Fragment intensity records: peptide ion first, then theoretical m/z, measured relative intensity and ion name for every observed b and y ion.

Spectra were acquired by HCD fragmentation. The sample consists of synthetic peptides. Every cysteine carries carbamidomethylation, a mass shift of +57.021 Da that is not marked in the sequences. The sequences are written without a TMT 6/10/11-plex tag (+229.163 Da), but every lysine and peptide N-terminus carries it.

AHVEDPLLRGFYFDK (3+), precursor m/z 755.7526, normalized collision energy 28
219.637 (1) "b2++", 269.171 (1) "b3++", 301.207 (27) "b1", 333.692 (2) "b4++", 376.276 (46) "y1",
391.206 (18) "b5++", 438.266 (32) "b2", 439.732 (10) "b6++", 491.303 (8) "y2", 496.274 (2) "b7++",
537.335 (11) "b3", 581.316 (2) "y7++", 630.867 (2) "b9++", 637.858 (2) "y8++", 638.371 (13) "y3",
666.377 (13) "b4", 742.927 (100) "y10++"

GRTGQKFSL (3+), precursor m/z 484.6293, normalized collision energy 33
132.102 (35) "y1", 219.134 (100) "y2", 222.150 (47) "b2++", 272.674 (24) "b3++", 301.185 (47) "b4++",
365.214 (12) "b5++", 366.202 (24) "y3", 426.263 (59) "y5++", 601.362 (35) "b4", 723.460 (53) "y4",
729.421 (12) "b5", 908.540 (18) "y6", 1009.588 (18) "y7"

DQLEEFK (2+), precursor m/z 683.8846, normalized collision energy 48
345.197 (100) "b1", 376.276 (28) "y1", 473.256 (71) "b2", 523.344 (18) "y2", 586.340 (23) "b3",
652.387 (9) "y3", 715.382 (24) "b4", 781.429 (6) "y4", 844.425 (10) "b5", 894.513 (3) "y5",
1022.572 (1) "y6"

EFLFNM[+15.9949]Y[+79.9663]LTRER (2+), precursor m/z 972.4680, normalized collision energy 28
175.119 (78) "y1", 304.162 (21) "y2", 359.213 (100) "b1", 460.263 (7) "y3", 506.281 (59) "b2",
561.310 (15) "y4", 619.365 (76) "b3", 674.394 (11) "y5", 766.434 (39) "b4", 793.365 (50) "y11++",
880.477 (31) "b5", 885.412 (20) "b11++", 917.424 (11) "y6", 1064.459 (8) "y7", 1178.502 (11) "y8",
1325.571 (17) "y9", 1438.655 (8) "y10"